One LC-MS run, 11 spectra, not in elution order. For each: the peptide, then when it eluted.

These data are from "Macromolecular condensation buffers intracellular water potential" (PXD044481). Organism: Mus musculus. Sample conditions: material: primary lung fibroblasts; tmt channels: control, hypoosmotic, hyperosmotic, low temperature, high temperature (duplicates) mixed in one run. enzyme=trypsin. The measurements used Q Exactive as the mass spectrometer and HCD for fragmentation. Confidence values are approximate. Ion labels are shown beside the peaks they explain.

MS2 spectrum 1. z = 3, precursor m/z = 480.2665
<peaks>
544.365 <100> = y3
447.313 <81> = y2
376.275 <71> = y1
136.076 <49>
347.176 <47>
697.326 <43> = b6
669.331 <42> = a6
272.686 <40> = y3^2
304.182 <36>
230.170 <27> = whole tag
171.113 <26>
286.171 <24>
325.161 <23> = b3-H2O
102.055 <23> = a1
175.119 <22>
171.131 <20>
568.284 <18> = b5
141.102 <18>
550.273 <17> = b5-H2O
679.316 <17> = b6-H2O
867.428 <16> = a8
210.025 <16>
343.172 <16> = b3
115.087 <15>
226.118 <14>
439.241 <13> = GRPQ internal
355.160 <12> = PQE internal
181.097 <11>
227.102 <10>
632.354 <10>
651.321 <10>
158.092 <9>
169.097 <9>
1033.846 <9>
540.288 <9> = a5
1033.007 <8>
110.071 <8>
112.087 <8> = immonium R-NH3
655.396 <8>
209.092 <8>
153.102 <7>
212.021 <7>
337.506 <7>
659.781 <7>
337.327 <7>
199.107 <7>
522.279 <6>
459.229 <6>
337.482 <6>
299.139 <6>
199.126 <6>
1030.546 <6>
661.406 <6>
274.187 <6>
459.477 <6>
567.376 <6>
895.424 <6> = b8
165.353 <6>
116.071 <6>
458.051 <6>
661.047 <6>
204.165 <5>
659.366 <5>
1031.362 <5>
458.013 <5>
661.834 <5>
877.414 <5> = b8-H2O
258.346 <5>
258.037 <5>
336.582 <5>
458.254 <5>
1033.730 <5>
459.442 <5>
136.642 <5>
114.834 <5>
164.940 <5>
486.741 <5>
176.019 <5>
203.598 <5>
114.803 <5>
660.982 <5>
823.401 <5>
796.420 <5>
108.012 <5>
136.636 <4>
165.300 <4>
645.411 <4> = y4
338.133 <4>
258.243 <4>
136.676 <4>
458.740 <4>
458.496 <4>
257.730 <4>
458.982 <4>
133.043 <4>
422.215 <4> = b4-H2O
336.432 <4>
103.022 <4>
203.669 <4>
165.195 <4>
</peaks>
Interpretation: EGRPQEPTPAK(+229.16), 99%
Recorded at 31.7 min

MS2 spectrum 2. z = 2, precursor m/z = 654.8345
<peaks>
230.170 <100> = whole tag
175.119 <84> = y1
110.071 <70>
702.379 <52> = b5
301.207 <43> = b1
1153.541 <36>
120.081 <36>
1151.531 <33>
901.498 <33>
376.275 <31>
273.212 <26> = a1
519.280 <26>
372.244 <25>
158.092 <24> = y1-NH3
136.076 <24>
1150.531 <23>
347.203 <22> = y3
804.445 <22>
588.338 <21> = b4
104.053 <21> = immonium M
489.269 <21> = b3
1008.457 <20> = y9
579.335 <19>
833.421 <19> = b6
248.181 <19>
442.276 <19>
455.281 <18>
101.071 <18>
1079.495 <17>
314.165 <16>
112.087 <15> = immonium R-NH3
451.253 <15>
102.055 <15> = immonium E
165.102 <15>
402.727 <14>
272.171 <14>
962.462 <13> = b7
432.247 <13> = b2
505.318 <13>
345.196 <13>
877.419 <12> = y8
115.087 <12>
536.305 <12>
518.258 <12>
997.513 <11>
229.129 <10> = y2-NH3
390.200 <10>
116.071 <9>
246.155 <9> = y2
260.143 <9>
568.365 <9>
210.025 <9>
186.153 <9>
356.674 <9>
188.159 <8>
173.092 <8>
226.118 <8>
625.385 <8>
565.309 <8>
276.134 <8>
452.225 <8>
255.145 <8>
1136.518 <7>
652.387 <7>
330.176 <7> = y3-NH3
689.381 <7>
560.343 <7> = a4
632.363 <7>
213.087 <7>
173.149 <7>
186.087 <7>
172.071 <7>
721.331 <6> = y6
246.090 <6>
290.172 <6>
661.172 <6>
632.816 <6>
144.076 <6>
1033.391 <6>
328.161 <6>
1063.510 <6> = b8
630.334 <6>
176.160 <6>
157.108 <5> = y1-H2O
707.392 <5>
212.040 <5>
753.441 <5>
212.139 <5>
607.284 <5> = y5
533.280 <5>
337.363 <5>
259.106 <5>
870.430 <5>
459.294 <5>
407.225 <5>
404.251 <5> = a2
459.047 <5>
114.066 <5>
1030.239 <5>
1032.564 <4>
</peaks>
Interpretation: (+229.16)-AMGVNMETAR, 99%
Recorded at 64.6 min

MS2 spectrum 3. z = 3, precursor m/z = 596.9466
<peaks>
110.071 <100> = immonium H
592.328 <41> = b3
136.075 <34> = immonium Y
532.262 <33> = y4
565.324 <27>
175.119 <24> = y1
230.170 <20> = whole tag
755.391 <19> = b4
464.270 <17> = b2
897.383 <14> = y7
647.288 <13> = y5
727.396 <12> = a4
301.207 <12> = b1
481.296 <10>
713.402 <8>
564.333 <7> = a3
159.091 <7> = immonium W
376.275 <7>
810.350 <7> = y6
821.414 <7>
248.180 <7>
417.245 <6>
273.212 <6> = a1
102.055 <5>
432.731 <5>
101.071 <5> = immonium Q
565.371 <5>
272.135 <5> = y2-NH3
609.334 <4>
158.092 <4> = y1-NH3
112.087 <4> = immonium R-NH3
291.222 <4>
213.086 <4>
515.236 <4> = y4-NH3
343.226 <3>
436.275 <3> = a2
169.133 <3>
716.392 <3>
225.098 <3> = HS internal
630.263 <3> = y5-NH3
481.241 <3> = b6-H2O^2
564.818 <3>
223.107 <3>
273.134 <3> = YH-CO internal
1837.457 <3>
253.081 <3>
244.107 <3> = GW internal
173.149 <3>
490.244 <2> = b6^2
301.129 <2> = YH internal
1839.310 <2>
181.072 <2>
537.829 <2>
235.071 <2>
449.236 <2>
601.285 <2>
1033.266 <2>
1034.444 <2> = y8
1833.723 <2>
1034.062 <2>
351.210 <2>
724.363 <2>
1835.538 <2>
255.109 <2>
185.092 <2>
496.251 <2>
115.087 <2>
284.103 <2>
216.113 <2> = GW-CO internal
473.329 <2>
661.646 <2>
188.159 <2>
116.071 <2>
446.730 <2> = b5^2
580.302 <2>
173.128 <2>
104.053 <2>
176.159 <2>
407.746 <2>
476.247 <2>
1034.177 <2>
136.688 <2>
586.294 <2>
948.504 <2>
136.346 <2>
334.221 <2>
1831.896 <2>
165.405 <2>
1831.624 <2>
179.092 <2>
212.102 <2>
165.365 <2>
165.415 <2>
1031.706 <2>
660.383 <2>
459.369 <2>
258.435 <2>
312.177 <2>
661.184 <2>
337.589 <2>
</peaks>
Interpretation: (+229.16)-AYQYHSYN(+0.98)GWNR, 99%
Recorded at 69.6 min

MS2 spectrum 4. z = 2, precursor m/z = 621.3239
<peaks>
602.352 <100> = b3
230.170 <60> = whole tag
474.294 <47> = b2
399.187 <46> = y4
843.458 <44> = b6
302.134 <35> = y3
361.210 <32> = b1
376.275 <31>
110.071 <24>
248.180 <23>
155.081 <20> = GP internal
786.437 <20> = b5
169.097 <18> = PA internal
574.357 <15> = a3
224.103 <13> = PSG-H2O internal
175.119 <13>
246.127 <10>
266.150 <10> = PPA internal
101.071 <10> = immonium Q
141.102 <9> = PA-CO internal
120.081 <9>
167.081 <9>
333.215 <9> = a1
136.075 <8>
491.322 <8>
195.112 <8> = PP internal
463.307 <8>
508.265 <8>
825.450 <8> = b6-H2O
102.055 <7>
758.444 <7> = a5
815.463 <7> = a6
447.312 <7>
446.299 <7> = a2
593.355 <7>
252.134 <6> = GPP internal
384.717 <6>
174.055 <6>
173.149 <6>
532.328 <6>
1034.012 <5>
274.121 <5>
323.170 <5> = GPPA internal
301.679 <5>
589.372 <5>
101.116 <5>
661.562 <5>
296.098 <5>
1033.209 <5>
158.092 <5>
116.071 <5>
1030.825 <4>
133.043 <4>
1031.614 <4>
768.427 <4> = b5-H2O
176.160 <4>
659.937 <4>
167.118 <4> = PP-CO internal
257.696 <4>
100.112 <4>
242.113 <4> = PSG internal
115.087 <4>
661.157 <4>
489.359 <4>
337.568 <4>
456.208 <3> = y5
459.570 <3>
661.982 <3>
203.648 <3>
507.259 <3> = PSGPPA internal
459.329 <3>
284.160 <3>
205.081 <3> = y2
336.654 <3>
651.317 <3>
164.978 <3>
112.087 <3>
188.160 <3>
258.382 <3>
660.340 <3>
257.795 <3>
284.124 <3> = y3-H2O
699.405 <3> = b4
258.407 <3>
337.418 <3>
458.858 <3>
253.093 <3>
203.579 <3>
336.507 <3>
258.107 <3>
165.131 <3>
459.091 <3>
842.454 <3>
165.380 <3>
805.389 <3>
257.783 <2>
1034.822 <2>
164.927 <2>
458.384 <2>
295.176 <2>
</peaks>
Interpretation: (+229.16)-MLQPSGPPAD, 99%
Recorded at 77.2 min

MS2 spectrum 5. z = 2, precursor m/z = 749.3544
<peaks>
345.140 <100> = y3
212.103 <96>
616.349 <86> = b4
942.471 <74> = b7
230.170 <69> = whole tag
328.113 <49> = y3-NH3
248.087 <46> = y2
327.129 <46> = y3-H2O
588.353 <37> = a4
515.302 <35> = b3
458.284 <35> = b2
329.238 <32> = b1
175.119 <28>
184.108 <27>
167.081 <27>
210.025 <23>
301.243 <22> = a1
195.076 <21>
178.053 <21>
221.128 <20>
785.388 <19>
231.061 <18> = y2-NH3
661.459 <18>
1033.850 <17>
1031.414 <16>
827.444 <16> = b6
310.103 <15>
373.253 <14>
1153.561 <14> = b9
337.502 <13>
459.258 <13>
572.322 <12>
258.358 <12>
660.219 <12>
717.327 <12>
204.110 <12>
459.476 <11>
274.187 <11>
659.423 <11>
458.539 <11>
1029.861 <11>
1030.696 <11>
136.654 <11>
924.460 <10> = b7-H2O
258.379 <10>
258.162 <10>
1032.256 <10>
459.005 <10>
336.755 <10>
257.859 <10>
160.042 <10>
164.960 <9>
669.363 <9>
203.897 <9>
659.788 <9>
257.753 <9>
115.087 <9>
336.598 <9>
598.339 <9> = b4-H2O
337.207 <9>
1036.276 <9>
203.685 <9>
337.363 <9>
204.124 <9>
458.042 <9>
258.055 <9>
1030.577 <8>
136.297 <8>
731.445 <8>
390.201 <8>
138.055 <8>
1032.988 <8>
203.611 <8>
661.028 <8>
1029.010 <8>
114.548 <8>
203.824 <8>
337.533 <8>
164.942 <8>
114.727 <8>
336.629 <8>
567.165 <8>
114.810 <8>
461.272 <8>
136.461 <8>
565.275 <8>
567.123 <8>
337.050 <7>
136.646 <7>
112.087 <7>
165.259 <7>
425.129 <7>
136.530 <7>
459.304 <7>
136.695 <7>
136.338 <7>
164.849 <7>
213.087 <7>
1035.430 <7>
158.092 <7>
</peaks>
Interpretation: (+229.16)-VEGTPNDPNPND, 99%
Recorded at 45.8 min

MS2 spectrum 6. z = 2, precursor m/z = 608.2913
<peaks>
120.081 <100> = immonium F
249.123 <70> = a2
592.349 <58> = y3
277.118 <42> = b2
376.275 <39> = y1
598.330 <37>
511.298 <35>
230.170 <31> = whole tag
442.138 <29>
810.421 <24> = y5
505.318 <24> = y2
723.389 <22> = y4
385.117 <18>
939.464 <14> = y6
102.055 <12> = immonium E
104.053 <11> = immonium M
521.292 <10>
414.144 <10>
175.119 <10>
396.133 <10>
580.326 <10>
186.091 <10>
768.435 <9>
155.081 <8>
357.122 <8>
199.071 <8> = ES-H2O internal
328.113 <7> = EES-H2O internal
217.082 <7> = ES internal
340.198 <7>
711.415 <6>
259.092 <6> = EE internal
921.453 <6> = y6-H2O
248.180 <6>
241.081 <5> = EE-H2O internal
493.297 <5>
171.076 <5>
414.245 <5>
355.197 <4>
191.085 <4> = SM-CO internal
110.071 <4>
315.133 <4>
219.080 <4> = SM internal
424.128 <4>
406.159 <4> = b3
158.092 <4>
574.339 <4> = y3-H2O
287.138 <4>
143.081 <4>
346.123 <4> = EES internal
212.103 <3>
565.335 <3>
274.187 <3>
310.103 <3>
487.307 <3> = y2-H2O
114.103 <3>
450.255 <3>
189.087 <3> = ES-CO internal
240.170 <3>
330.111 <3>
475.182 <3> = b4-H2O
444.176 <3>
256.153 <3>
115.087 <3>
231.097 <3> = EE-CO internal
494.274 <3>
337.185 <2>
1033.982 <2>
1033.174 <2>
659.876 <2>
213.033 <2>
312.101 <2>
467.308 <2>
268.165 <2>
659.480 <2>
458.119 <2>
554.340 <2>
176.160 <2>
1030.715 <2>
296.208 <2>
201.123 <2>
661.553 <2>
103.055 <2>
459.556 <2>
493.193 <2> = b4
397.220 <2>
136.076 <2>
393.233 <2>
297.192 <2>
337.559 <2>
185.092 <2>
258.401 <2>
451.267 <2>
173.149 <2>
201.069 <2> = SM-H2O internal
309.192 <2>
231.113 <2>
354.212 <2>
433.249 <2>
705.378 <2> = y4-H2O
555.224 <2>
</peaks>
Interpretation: FEESMSEK(+229.16), 99%
Recorded at 49.8 min

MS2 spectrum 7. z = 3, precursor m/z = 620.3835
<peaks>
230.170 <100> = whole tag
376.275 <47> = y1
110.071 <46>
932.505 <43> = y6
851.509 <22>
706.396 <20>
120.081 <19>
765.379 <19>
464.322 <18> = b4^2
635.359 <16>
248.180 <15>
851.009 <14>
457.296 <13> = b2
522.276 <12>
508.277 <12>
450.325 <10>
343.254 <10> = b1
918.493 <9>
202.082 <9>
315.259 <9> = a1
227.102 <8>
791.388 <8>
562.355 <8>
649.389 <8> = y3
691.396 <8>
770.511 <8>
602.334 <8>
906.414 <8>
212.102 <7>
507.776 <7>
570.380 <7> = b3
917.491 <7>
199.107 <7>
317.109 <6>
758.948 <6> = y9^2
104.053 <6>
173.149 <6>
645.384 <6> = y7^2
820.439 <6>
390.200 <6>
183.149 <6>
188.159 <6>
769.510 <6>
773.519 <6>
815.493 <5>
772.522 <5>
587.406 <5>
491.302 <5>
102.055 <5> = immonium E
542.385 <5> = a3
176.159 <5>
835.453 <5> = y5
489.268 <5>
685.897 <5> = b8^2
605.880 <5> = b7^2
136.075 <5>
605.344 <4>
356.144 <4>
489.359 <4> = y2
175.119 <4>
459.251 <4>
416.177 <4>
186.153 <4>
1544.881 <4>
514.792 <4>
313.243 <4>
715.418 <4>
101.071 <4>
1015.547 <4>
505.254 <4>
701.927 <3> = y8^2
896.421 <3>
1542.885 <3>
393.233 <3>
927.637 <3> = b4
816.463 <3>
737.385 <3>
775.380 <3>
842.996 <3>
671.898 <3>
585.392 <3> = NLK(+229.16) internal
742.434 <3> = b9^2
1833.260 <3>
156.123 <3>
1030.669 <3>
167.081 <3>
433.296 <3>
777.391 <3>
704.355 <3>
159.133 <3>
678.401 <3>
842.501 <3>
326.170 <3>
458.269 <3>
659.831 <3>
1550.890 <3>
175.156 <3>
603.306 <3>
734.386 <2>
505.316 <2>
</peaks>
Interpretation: (+229.16)-LNLK(+229.16)PGEC(+57.02)LK(+229.16), 99%
Recorded at 100.6 min

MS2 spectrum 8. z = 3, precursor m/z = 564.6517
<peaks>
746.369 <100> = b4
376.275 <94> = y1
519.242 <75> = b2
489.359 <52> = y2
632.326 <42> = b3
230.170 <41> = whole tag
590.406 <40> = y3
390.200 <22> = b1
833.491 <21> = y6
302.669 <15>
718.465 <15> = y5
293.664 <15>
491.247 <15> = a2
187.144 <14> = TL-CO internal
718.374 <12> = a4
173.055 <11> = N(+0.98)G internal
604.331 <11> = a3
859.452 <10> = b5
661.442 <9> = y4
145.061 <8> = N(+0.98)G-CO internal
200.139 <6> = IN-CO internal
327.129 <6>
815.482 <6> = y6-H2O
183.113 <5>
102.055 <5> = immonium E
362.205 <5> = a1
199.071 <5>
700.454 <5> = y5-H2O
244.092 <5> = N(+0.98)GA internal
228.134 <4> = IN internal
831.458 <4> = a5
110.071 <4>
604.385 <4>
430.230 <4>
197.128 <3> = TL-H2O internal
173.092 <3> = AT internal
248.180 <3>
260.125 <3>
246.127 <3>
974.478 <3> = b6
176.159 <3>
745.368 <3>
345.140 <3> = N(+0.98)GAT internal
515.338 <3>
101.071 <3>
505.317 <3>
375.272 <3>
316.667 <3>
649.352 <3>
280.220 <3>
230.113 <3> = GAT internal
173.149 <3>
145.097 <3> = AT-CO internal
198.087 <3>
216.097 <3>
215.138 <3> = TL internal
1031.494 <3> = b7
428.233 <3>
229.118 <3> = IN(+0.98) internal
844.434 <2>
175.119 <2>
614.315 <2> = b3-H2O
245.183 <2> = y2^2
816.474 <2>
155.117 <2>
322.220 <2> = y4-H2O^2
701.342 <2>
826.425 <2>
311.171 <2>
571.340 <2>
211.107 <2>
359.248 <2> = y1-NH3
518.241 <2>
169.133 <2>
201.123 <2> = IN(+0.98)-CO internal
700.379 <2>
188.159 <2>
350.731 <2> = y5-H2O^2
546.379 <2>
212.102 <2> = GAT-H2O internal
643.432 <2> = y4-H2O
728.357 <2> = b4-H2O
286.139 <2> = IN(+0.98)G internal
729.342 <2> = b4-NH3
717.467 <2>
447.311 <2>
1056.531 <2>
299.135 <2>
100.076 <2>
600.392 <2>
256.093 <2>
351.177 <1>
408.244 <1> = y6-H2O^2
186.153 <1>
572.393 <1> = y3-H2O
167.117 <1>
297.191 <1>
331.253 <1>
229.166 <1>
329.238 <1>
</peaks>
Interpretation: (+229.16)-C(+57.02)EININ(+0.98)GATLK(+229.16), 99%
Recorded at 96.9 min

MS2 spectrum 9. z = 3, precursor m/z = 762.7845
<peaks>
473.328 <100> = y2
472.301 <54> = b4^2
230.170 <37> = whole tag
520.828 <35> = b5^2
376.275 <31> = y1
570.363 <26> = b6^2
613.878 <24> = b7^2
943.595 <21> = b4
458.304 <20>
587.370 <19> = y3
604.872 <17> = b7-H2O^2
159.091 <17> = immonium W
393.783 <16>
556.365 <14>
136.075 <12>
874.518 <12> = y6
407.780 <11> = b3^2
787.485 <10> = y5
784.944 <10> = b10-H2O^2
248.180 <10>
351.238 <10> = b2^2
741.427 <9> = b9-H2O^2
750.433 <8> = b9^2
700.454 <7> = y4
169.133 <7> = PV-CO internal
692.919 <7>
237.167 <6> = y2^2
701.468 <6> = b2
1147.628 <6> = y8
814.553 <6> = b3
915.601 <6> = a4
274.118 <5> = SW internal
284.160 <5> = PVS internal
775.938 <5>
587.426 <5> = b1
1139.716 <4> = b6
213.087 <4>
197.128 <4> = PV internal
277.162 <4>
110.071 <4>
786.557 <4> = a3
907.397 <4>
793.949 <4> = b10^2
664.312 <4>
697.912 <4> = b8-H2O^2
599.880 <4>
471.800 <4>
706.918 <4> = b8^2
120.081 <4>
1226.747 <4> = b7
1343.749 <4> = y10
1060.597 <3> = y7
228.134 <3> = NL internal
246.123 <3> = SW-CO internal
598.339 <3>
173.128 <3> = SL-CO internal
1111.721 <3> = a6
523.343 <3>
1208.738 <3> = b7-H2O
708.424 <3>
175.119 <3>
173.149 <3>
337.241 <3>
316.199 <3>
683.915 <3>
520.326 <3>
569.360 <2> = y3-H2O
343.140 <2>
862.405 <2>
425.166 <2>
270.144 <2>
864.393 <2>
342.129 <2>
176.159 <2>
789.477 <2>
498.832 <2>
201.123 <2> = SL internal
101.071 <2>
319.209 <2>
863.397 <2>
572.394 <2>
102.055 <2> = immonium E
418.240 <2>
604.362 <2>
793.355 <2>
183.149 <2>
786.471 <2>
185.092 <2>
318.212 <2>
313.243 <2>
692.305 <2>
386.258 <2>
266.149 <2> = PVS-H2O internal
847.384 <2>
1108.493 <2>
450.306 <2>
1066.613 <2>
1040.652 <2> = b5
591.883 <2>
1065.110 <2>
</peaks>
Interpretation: (+229.16)-K(+229.16)NLEPVSWSSLNPK(+229.16), 99%
Recorded at 117.8 min

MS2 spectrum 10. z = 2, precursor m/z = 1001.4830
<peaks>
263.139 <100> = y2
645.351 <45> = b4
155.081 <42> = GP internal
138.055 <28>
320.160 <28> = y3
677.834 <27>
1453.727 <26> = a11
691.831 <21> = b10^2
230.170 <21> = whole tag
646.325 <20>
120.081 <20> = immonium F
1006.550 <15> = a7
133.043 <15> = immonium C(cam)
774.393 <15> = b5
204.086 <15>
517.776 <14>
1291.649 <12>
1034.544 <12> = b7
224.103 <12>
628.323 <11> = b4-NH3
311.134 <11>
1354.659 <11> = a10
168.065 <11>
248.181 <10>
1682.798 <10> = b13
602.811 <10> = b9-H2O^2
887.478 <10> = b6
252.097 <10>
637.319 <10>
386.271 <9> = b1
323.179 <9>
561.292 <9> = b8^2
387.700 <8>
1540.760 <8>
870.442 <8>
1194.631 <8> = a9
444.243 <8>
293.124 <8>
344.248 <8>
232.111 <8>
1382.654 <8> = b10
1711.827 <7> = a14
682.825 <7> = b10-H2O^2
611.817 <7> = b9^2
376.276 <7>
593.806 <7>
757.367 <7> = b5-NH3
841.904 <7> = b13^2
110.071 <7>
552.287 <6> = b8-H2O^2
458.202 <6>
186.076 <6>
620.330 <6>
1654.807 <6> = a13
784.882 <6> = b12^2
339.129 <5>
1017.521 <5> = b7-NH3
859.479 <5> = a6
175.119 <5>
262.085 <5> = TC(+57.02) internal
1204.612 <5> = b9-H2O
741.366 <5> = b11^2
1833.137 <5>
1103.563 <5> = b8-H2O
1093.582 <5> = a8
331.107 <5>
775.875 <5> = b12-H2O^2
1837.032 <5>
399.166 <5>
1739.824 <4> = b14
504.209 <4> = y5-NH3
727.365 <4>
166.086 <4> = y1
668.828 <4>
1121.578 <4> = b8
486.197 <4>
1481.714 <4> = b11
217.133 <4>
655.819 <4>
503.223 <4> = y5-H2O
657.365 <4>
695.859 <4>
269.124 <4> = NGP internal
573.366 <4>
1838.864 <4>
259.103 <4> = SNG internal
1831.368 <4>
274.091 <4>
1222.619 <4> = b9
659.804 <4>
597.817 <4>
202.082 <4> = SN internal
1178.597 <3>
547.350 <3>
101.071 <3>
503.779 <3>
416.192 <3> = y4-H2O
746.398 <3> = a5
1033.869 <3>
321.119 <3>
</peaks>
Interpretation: (+229.16)-RGSDELFSTC(+57.02)VSNGPF, 99%
Recorded at 118.5 min

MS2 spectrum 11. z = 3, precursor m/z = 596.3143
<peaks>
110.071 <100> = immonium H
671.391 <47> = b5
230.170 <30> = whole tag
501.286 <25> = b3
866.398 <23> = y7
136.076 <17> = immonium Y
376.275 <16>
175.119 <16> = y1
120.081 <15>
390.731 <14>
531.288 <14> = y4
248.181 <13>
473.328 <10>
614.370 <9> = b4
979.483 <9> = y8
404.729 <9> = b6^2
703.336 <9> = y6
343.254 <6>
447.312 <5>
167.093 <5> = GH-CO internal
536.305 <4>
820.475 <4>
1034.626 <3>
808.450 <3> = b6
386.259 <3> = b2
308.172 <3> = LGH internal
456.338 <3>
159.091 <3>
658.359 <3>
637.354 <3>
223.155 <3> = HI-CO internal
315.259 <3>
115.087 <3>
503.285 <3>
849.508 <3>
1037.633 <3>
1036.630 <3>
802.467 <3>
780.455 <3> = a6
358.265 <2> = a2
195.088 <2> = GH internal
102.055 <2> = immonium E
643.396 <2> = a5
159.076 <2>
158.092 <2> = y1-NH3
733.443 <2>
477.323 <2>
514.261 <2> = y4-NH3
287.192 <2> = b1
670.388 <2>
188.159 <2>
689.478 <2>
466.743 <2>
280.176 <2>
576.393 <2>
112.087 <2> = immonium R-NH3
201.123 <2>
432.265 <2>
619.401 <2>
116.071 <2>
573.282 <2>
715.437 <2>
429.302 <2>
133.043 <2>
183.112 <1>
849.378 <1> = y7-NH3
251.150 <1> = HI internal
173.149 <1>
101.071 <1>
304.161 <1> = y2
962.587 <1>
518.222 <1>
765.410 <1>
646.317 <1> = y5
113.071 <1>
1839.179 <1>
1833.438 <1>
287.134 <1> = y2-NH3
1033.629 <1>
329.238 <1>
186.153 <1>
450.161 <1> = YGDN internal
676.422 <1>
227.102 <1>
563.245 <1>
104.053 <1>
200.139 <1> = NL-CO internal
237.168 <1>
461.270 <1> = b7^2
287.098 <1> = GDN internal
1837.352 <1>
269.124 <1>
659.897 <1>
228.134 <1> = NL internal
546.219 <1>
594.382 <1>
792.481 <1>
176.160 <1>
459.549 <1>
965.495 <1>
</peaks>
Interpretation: (+229.16)-GVDLGHIYGDNLER, 99%
Recorded at 96.2 min